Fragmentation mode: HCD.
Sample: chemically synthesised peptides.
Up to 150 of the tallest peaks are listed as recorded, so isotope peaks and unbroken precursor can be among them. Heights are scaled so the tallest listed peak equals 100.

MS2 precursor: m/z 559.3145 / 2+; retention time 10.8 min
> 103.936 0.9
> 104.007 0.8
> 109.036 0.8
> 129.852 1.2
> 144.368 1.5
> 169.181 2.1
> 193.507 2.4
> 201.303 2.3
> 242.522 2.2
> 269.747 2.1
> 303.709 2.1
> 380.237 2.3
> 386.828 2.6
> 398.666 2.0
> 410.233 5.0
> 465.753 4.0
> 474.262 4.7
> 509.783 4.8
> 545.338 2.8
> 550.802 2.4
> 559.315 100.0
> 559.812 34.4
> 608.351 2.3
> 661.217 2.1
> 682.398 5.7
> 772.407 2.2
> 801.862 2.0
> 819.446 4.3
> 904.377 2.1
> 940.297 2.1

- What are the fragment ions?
  - 545.338: y5
- 682.398: y6 +H
- 819.446: y7 +H
- 410.233: y7 2+
- 474.262: y8 2+ +Q
- 509.783: y9 2+ +A
- 465.753: y8-NH3 2+
- 550.802: precursor-NH3 2+
- 559.315: precursor 2+
- 559.812: precursor 2+ iso1

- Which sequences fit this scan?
  VAQHHVGTLR
Confidence in the match: 99%

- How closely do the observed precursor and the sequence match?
  The expected m/z is 559.3149, making the error -0.7 ppm.

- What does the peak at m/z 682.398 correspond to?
  The annotation at m/z 682.398 is y6, which stands for the last 6 residues (HVGTLR), charge 1+.

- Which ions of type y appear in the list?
  y5, y6, y7, y8 and y9.